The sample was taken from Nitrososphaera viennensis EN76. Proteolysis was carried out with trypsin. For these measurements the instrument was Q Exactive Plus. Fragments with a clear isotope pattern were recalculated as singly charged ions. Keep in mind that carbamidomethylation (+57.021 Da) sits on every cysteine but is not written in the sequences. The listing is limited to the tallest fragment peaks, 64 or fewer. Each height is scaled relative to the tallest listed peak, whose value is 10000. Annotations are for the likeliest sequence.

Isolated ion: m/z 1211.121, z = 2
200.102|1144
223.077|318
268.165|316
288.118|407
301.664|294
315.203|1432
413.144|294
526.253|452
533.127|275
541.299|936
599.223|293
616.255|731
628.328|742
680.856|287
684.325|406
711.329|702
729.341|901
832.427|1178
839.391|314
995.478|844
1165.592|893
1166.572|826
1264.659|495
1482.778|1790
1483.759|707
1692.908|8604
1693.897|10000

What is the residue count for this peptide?
23 residues in total.

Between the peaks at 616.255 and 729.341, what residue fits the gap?
A difference of 113.086 is observed; it matches leucine or isoleucine (L/I), residue mass 113.084.

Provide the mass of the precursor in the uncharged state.
2420.227 Da, from (m/z − 1.00728) × 2.

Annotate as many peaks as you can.
* 315.203 = y(3)
* 541.299 = y(5)
* 628.328 = y(6)
* 832.427 = y(8)
* 995.478 = y(9)
* 1165.592 = y(11)
* 1264.659 = y(12)
* 1482.778 = y(14)
* 1692.908 = y(16)
* 200.102 = b(2)
* 616.255 = b(6)
* 729.341 = b(7)
* 599.223 = b(6)-NH3
* 711.329 = b(7)-H2O
* 268.165 = internal GLP
* 288.118 = internal ETG
* 1693.897 = y(16) isotope

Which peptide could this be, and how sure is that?
AQEETGLPIAFVGIYGFSPEPAK (confidence 99%)

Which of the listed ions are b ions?
b2, b6 and b7.

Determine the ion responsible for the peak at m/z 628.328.
m/z 628.328, ion y(6), the last 6 residues (SPEPAK), charge 1+.